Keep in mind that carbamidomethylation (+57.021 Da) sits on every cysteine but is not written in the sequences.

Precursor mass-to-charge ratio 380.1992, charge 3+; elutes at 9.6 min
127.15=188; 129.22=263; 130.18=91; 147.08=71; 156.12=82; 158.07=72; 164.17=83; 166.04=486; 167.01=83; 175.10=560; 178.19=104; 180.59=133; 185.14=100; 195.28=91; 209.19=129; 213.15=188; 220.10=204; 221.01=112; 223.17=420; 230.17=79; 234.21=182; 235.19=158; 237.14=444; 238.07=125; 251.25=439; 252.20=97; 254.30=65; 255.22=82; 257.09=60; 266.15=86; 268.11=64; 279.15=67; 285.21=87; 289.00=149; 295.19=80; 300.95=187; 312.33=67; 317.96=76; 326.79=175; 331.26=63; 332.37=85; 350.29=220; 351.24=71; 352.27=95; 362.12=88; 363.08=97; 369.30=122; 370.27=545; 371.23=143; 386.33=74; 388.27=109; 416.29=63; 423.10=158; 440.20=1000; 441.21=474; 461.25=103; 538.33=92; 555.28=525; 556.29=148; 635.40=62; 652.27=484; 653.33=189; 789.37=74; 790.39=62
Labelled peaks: {"440.20": "y4", "175.10": "y1", "555.28": "y5", "652.27": "y6", "237.14": "b2", "350.29": "b3 or b6^2", "653.33": "y6+i", "326.79": "y6^2", "556.29": "y5+i", "209.19": "a2", "369.30": "y3", "185.14": "y3^2", "295.19": "y2-17", "789.37": "y7", "158.07": "y1-17"}
Likeliest peptide: VHIHPDAGHR - very strong, 99%
Formula: C49H75N19O13 | Explained intensity: 38% | Cleavages seen: 7 of 9 | Source protein: Regulator of telomere elongation helicase 1 (RTEL1, Q9NZ71) | Residues: 423-432 | Organism: Homo sapiens

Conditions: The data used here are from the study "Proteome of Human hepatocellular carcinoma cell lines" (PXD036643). The sample is from Homo sapiens. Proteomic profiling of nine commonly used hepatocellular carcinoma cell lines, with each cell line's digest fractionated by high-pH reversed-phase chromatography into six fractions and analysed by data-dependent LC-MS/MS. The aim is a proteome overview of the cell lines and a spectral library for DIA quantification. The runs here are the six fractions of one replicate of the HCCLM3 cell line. The sample: run type: fraction series; strain: HCCLM3; material: cultured cells; health: hepatocellular carcinoma; medium: DMEM with 10% fetal bovine serum; extract: whole-cell lysate tryptic peptides, high-pH reversed-phase fractionated; fraction: 3. Cleavage enzyme: trypsin. Tandem mass spectra were obtained on Q Exactive HF by means of HCD fragmentation. The fragment scans are low resolution (about ±0.5 m/z).